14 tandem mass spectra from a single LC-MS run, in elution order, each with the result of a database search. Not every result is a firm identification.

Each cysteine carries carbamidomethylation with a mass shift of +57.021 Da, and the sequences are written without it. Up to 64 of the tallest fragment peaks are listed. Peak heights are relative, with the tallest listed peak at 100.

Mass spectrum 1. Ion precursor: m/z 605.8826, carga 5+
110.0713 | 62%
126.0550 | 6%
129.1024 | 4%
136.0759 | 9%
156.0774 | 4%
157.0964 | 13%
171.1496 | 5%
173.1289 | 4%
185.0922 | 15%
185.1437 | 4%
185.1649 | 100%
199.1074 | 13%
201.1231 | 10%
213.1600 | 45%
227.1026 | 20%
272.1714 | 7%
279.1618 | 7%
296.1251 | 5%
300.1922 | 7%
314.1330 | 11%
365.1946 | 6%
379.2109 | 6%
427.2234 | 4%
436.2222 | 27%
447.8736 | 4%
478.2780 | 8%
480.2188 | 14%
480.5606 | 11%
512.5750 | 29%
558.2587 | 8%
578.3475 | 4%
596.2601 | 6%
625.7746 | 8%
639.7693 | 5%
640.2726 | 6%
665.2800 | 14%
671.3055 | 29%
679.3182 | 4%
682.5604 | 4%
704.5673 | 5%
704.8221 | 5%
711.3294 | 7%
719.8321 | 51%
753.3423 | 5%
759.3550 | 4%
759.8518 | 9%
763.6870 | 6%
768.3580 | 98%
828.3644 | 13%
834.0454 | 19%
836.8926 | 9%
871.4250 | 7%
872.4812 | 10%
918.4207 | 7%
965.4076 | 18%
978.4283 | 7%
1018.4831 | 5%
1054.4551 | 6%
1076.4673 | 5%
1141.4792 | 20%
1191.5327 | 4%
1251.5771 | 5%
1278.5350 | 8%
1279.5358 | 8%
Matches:
1. VLSPEPDHDSLYHPPPEEDQGEERPR, high, 99%
Peak assignments: [(272.1714, "y2+"), (279.1618, "y4++"), (436.2222, "y7++"), (558.2587, "y9++"), (671.3055, "y11++"), (447.8736, "y11+++"), (719.8321, "y12++"), (480.2188, "y12+++"), (768.3580, "y13++"), (512.5750, "y13+++"), (836.8926, "y14++"), (918.4207, "y15++"), (1018.4831, "y17++"), (679.3182, "y17+++"), (834.0454, "y21+++"), (213.1600, "b2+"), (300.1922, "b3+"), (759.3550, "y13-H2O++"), (759.8518, "y13-NH3++"), (185.1649, "a2+"), (157.0964, "internal SP-CO"), (173.1289, "internal LS-CO"), (185.0922, "internal SP"), (199.1074, "internal PE-CO"), (201.1231, "internal LS"), (227.1026, "internal PE"), (296.1251, "internal SPE-H2O"), (314.1330, "internal SPE"), (665.2800, "internal PPPEED"), (110.0713, "H immonium"), (136.0759, "Y immonium")]

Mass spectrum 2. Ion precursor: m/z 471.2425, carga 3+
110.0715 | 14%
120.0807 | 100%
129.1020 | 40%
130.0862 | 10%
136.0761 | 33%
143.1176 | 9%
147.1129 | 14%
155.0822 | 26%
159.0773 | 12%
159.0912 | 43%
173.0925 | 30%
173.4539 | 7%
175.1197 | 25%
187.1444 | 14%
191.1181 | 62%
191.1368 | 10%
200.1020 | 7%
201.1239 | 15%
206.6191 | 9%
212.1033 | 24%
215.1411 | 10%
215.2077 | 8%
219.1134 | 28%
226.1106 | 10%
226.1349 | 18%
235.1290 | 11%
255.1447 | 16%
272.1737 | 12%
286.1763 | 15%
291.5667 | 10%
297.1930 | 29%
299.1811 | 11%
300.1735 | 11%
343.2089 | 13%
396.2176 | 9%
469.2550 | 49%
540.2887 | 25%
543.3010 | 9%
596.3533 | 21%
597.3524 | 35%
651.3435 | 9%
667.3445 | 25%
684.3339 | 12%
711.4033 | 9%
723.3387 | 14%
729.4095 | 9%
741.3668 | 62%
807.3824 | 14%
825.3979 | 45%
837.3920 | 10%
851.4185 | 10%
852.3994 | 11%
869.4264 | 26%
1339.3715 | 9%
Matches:
1. AFGPGLQGGSAGS[Dehydrated]PAR, fairly high, 90%
Peak assignments: [(175.1197, "y1+"), (343.2089, "y3+"), (206.6191, "y4++"), (469.2550, "y5+"), (235.1290, "y5++"), (540.2887, "y6+"), (684.3339, "y8+"), (741.3668, "y9+"), (869.4264, "y10+"), (219.1134, "b2+"), (543.3010, "b6+"), (851.4185, "y10-H2O+"), (852.3994, "y10-NH3+"), (191.1181, "a2+"), (155.0822, "internal GP"), (159.0773, "internal SA"), (212.1033, "internal GPG"), (120.0807, "F immonium")]

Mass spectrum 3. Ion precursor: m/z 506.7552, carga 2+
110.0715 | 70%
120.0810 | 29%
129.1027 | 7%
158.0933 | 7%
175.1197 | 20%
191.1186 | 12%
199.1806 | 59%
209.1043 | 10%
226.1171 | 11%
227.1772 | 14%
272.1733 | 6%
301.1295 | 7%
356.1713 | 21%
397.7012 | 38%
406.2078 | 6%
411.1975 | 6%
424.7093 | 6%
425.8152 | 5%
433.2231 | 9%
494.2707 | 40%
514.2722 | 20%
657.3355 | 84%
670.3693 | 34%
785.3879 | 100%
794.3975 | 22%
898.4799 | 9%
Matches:
1. FAHYATFR, high, 99%
Peak assignments: [(175.1197, "y1+"), (494.2707, "y4+"), (657.3355, "y5+"), (794.3975, "y6+"), (397.7012, "y6++"), (433.2231, "y7++"), (356.1713, "b3+"), (158.0933, "y1-NH3+"), (406.2078, "y3-NH3+"), (424.7093, "y7-NH3++"), (191.1186, "a2+"), (209.1043, "internal AH"), (301.1295, "internal HY"), (110.0715, "H immonium"), (120.0810, "F immonium")]

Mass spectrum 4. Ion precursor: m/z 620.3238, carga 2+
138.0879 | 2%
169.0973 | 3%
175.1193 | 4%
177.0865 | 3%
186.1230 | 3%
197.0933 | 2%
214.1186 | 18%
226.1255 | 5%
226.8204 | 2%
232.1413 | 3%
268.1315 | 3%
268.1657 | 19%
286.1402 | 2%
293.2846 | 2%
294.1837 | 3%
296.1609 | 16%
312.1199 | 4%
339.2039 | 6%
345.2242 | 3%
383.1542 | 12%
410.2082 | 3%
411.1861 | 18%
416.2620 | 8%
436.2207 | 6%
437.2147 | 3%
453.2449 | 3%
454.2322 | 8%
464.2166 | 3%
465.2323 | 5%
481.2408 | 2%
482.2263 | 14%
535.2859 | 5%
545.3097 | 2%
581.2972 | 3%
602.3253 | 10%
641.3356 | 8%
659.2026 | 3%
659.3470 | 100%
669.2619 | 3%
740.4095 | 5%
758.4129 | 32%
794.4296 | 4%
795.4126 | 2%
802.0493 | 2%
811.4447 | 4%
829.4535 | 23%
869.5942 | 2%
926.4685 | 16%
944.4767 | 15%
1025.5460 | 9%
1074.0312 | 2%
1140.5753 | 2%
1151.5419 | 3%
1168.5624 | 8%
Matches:
1. VN[Ammonia-loss]VDAVGGEALGR, low, 45%
Peak assignments: [(175.1193, "y1+"), (232.1413, "y2+"), (345.2242, "y3+"), (416.2620, "y4+"), (545.3097, "y5+"), (602.3253, "y6+"), (659.3470, "y7+"), (758.4129, "y8+"), (829.4535, "y9+"), (944.4767, "y10+"), (1140.5753, "y12+"), (197.0933, "b2+"), (296.1609, "b3+"), (411.1861, "b4+"), (482.2263, "b5+"), (581.2972, "b6+"), (641.3356, "y7-H2O+"), (740.4095, "y8-H2O+"), (811.4447, "y9-H2O+"), (926.4685, "y10-H2O+"), (1025.5460, "y11-H2O+"), (464.2166, "b5-H2O+"), (169.0973, "a2+"), (268.1657, "a3+"), (454.2322, "a5+"), (214.1186, "internal VGG"), (286.1402, "internal VDA"), (312.1199, "internal N[Ammonia-loss]VD"), (383.1542, "internal N[Ammonia-loss]VDA")]

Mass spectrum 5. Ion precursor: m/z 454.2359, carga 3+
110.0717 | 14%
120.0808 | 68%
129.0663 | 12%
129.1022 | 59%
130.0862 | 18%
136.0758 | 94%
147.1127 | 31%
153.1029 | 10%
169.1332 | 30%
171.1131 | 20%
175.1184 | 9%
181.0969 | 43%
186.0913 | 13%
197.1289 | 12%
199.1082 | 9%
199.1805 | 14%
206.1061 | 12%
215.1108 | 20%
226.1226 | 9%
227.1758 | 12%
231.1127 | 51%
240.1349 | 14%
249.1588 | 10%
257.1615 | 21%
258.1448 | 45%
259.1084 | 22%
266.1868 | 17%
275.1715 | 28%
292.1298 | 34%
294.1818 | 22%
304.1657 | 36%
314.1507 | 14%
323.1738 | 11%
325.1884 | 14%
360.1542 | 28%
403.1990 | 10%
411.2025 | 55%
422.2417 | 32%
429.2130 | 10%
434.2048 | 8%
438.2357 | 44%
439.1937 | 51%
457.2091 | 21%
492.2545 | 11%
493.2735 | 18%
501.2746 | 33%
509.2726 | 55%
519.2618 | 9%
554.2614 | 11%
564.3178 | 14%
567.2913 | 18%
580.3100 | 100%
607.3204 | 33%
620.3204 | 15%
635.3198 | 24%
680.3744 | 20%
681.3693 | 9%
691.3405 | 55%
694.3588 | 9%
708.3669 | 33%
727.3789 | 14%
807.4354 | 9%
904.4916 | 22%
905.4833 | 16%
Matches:
1. [Glu->pyro-Glu]-EFTPPVQAAYQK, medium, 70%
Peak assignments: [(147.1127, "y1+"), (275.1715, "y2+"), (438.2357, "y3+"), (509.2726, "y4+"), (580.3100, "y5+"), (708.3669, "y6+"), (807.4354, "y7+"), (904.4916, "y8+"), (501.2746, "y9++"), (259.1084, "b2+"), (360.1542, "b3+"), (457.2091, "b4+"), (554.2614, "b5+"), (129.1022, "y1-H2O+"), (130.0862, "y1-NH3+"), (257.1615, "y2-H2O+"), (258.1448, "y2-NH3+"), (691.3405, "y6-NH3+"), (439.1937, "b4-H2O+"), (635.3198, "b6-H2O+"), (231.1127, "a2+"), (429.2130, "a4+"), (169.1332, "internal PV-CO"), (171.1131, "internal TP-CO"), (181.0969, "internal TP-H2O"), (197.1289, "internal PV"), (199.1082, "internal TP"), (292.1298, "internal YQ"), (294.1818, "internal PPV"), (325.1884, "internal PVQ"), (422.2417, "internal PPVQ"), (434.2048, "internal QAAY"), (493.2735, "internal PPVQA"), (564.3178, "internal PPVQAA"), (120.0808, "F immonium"), (136.0758, "Y immonium")]

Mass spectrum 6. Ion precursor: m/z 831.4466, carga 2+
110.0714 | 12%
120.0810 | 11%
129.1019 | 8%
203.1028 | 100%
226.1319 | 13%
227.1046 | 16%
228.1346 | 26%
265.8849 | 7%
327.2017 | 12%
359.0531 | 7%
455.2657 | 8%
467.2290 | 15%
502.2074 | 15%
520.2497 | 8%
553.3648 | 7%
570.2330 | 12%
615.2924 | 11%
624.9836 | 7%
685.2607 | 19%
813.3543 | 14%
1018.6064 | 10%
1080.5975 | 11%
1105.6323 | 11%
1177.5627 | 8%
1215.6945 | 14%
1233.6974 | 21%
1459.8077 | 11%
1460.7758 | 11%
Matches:
1. VQVLLGAHSLSQPEPS, fairly high, 90%
Peak assignments: [(203.1028, "y2+"), (228.1346, "b2+"), (327.2017, "b3+"), (553.3648, "b5+"), (1018.6064, "b10+"), (1105.6323, "b11+"), (1233.6974, "b12+"), (1459.8077, "b14+"), (1215.6945, "b12-H2O+"), (227.1046, "internal PE"), (110.0714, "H immonium")]

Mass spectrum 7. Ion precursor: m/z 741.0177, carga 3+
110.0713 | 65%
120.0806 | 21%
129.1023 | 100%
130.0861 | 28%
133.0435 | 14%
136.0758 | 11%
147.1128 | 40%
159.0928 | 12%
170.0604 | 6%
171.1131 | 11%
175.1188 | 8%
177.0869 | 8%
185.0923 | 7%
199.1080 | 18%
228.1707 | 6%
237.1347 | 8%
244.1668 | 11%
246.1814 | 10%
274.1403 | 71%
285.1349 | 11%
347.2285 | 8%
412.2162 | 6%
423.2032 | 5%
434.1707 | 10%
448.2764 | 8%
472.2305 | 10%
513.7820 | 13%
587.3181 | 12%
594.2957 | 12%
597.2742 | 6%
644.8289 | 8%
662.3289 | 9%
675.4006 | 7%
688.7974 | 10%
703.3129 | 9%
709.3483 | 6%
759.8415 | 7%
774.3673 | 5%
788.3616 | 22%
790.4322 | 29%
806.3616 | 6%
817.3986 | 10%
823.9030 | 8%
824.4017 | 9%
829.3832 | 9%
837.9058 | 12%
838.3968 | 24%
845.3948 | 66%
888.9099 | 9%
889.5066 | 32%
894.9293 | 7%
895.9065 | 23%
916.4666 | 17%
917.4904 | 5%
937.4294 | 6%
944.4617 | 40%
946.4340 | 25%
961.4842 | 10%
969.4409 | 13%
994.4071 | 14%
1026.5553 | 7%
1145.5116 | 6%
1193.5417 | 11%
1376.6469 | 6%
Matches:
1. KAPDAGGCLHADPDLGVLCPTG, fairly high, 90%
Peak assignments: [(177.0869, "y2+"), (274.1403, "y3+"), (434.1707, "y4+"), (412.2162, "b4+"), (1193.5417, "b12+"), (597.2742, "b12++"), (703.3129, "b14++"), (759.8415, "b15++"), (788.3616, "b16++"), (837.9058, "b17++"), (829.3832, "b17-NH3++"), (110.0713, "H immonium"), (133.0435, "C(cam) immonium")]

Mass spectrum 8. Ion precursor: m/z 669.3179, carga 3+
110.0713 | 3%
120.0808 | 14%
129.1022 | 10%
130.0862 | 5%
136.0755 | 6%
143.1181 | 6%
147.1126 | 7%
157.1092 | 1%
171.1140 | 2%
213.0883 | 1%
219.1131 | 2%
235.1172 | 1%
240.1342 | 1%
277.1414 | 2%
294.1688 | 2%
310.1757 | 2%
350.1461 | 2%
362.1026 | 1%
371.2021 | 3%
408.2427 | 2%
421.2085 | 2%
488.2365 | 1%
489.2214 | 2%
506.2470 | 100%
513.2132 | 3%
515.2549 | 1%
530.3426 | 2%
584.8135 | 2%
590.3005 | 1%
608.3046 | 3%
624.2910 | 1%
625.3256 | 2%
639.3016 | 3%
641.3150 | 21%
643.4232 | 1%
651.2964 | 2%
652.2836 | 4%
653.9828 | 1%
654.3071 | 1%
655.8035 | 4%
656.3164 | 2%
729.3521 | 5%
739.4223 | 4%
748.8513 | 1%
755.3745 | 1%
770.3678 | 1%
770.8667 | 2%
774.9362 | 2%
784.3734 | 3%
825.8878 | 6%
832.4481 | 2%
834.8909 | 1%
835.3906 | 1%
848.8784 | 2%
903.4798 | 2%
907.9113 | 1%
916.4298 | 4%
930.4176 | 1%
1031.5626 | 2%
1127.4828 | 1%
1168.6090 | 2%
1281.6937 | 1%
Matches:
1. RVDGSVDFYRDWAT[Formyl]YK, fairly high, 90%
Peak assignments: [(147.1126, "y1+"), (310.1757, "y2+"), (639.3016, "y9++"), (371.2021, "b3+"), (515.2549, "b5+"), (729.3521, "b7+"), (655.8035, "b11++"), (748.8513, "b12++"), (784.3734, "b13++"), (848.8784, "b14++"), (930.4176, "b15++"), (129.1022, "y1-H2O+"), (130.0862, "y1-NH3+"), (421.2085, "y3-H2O+"), (916.4298, "y15-H2O++"), (120.0808, "b2-NH3++"), (136.0755, "Y immonium")]

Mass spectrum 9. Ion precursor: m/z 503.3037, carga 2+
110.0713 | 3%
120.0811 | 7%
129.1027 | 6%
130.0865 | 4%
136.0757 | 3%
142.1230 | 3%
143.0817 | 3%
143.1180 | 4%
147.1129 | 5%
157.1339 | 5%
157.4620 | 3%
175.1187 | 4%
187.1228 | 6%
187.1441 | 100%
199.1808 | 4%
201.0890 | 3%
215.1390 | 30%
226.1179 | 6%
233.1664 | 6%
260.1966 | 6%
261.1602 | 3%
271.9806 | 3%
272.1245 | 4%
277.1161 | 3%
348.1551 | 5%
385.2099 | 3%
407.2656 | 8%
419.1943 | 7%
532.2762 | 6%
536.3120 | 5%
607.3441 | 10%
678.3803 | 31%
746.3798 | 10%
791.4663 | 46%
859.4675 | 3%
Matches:
1. TLLAAEFLK, high, 99%
Peak assignments: [(147.1129, "y1+"), (260.1966, "y2+"), (407.2656, "y3+"), (536.3120, "y4+"), (607.3441, "y5+"), (678.3803, "y6+"), (791.4663, "y7+"), (215.1390, "b2+"), (129.1027, "y1-H2O+"), (130.0865, "y1-NH3+"), (187.1441, "a2+"), (143.0817, "internal AA"), (201.0890, "internal AE"), (233.1664, "internal FL-CO"), (261.1602, "internal FL"), (272.1245, "internal AAE"), (277.1161, "internal EF"), (348.1551, "internal AEF"), (385.2099, "internal LAAE"), (419.1943, "internal AAEF"), (120.0811, "F immonium")]

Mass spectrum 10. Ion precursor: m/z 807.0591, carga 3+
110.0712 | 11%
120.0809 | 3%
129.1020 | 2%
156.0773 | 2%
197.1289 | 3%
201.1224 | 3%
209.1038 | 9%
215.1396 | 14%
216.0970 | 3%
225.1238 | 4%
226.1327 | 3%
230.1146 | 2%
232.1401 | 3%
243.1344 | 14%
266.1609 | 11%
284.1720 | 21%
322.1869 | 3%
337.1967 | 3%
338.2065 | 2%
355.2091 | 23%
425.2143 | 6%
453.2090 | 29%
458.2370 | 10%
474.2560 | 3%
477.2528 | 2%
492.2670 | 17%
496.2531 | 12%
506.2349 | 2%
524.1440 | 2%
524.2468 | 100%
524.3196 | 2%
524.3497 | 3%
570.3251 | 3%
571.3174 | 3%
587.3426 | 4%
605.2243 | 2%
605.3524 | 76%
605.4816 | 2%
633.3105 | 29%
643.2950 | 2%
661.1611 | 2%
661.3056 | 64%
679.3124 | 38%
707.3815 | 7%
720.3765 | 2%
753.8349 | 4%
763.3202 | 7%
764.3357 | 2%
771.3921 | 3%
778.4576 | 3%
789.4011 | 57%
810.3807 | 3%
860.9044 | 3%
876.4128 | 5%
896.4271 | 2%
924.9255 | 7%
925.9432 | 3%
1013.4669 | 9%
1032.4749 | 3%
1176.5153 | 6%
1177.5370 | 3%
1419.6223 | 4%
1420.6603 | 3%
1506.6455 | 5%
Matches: not identified

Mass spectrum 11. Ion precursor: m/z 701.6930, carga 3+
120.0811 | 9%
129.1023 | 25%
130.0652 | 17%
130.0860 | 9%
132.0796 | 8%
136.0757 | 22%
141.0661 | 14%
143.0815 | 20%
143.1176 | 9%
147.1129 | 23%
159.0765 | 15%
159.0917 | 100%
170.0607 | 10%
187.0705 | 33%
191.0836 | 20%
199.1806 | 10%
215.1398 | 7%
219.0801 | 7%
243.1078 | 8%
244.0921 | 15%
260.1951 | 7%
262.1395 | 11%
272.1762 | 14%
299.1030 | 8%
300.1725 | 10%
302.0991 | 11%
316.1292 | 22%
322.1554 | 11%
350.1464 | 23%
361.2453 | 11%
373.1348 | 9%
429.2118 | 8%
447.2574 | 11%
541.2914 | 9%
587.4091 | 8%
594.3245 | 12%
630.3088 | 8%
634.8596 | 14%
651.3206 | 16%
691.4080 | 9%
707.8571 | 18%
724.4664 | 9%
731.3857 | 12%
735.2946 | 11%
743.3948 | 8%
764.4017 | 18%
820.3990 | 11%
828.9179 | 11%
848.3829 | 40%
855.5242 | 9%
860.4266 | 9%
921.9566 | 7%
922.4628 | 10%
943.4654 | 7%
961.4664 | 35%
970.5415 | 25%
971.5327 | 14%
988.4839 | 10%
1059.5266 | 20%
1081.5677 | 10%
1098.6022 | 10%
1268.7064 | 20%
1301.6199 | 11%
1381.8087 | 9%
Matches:
1. ADGEYWLGLQN[Deamidated]MHLLTLK, high, 98%
Peak assignments: [(147.1129, "y1+"), (260.1951, "y2+"), (361.2453, "y3+"), (587.4091, "y5+"), (724.4664, "y6+"), (855.5242, "y7+"), (970.5415, "y8+"), (1098.6022, "y9+"), (1268.7064, "y11+"), (634.8596, "y11++"), (1381.8087, "y12+"), (691.4080, "y12++"), (187.0705, "b2+"), (244.0921, "b3+"), (373.1348, "b4+"), (129.1023, "y1-H2O+"), (130.0860, "y1-NH3+"), (1081.5677, "y9-NH3+"), (541.2914, "y9-NH3++"), (159.0765, "a2+"), (302.0991, "internal DGE"), (136.0757, "Y immonium"), (159.0917, "W immonium")]

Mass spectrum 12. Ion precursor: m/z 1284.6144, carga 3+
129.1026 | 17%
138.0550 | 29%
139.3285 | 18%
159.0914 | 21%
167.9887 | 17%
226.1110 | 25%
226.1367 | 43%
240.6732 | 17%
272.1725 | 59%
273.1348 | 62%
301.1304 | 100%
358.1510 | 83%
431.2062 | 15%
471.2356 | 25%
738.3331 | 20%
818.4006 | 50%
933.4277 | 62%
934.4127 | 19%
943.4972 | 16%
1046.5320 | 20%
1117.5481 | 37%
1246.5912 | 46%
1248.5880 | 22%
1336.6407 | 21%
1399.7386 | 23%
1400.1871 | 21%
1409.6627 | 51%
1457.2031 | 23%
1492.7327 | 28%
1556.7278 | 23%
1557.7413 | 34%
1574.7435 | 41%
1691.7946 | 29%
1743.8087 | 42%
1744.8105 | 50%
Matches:
1. NWGLSFYADKPETTKEQLGEFYEALDCLCIPR via the M+1 peak, fairly high, 85%
Peak assignments: [(272.1725, "y2+"), (818.4006, "y6+"), (933.4277, "y7+"), (1117.5481, "y9+"), (1246.5912, "y10+"), (1409.6627, "y11+"), (1556.7278, "y12+"), (301.1304, "b2+"), (358.1510, "b3+"), (471.2356, "b4+"), (273.1348, "a2+"), (159.0914, "W immonium"), (1557.7413, "y12+ M+1")]

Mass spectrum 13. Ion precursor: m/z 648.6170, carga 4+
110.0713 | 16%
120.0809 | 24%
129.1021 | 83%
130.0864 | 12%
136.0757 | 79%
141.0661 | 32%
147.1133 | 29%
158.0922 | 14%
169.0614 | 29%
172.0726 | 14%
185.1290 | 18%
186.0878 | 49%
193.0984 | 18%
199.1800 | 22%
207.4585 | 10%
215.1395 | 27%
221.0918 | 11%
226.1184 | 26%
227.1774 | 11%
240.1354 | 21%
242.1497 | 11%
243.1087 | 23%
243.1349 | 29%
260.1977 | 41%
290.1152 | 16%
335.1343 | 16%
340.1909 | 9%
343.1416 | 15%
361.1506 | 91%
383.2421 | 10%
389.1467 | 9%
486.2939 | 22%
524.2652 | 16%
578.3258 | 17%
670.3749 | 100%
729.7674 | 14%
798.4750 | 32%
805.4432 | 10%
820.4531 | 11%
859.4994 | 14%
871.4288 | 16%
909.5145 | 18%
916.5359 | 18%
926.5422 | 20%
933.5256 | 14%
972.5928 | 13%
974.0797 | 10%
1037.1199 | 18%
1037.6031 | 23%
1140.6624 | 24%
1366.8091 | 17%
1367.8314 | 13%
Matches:
1. ANGYLELLDHVLLTLQKPSPELK, high, 99%
Peak assignments: [(147.1133, "y1+"), (260.1977, "y2+"), (486.2939, "y4+"), (670.3749, "y6+"), (798.4750, "y7+"), (926.5422, "y8+"), (1140.6624, "y10+"), (1366.8091, "y12+"), (859.4994, "y15++"), (972.5928, "y17++"), (1037.1199, "y18++"), (186.0878, "b2+"), (243.1087, "b3+"), (129.1021, "y1-H2O+"), (130.0864, "y1-NH3+"), (909.5145, "y8-NH3+"), (169.0614, "b2-NH3+"), (389.1467, "b4-NH3+"), (158.0922, "a2+"), (172.0726, "internal NG"), (193.0984, "internal GY-CO"), (199.1800, "internal LL-CO"), (215.1395, "internal LT"), (221.0918, "internal GY"), (227.1774, "internal LL"), (242.1497, "internal LQ"), (243.1349, "internal LE"), (335.1343, "internal NGY"), (340.1909, "internal PEL"), (110.0713, "H immonium"), (136.0757, "Y immonium")]

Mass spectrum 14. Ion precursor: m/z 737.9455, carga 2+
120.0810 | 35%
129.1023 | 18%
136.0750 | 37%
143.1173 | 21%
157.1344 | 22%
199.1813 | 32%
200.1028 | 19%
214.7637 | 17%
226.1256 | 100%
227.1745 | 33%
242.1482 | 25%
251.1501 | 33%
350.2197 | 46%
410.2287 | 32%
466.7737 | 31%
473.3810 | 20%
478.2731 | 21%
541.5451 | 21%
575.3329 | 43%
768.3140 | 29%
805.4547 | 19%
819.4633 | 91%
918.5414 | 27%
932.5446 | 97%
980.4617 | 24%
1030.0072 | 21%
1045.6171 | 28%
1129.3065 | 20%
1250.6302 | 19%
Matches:
1. HLVPGAPFLLQALV, medium, 80%
Peak assignments: [(251.1501, "b2+"), (350.2197, "b3+"), (575.3329, "b6+"), (819.4633, "b8+"), (410.2287, "b8++"), (932.5446, "b9+"), (466.7737, "b9++"), (1045.6171, "b10+"), (199.1813, "internal LL-CO"), (200.1028, "internal QA"), (227.1745, "internal LL"), (120.0810, "F immonium")]

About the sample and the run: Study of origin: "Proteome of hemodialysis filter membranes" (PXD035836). Source species: Homo sapiens. The sample: material: hemodialysis membrane eluate; clinical group: end stage renal disease; treatment: hemodialysis; extract: chaotropic buffer elution; time: day 5; method: Orbitrap Exploris 480 with FAIMS. The digestion used trypsin. The peptide ions were fragmented by HCD.